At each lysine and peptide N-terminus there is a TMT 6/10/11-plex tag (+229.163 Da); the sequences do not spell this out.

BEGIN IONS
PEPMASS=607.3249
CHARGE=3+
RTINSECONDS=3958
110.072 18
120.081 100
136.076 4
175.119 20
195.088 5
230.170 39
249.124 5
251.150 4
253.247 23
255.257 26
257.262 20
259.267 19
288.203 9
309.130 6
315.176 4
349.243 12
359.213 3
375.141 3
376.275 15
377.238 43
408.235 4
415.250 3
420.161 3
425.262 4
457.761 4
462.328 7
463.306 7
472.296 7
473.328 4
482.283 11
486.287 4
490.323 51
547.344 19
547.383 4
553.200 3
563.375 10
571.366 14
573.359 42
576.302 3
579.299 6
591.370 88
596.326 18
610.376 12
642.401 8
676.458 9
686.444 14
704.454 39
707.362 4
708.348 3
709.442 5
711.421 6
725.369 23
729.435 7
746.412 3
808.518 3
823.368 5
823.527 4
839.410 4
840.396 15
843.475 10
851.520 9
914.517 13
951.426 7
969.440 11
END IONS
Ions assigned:
* 175.119 = y1
* 288.203 = y2
* 425.262 = y3
* 482.283 = y4
* 596.326 = y5
* 725.369 = y6
* 840.396 = y7
* 969.440 = y8
* 377.238 = b1
* 490.323 = b2
* 591.370 = b3
* 704.454 = b4
* 851.520 = b5
* 408.235 = y3-NH3
* 579.299 = y5-NH3
* 707.362 = y6-H2O
* 708.348 = y6-NH3
* 823.368 = y7-NH3
* 951.426 = y8-H2O
* 573.359 = b3-H2O
* 686.444 = b4-H2O
* 349.243 = a1
* 462.328 = a2
* 563.375 = a3
* 676.458 = a4
* 823.527 = a5
* 195.088 = internal-GH
* 251.150 = internal-HI
* 309.130 = internal-NGH
* 110.072 = imm H
* 120.081 = imm F
* 230.170 = intact tag
Proposed sequence: FLTLFEN(+0.98)ENGHIR [99%]
Modified residues: deamidation on N7
Chemical formula: C80[13C]4H127N20[15N]O24
Mass error: +3.4 ppm
Backbone bonds with an ion: 12 of 12
Order taken from the database: none

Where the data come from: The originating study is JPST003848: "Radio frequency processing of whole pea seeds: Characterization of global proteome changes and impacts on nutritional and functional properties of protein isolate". organism=Lathyrus oleraceus subsp. oleraceus. Conditions of this sample: material: seed protein isolate. Digestion of the proteins employed trypsin. Acquired on Q Exactive.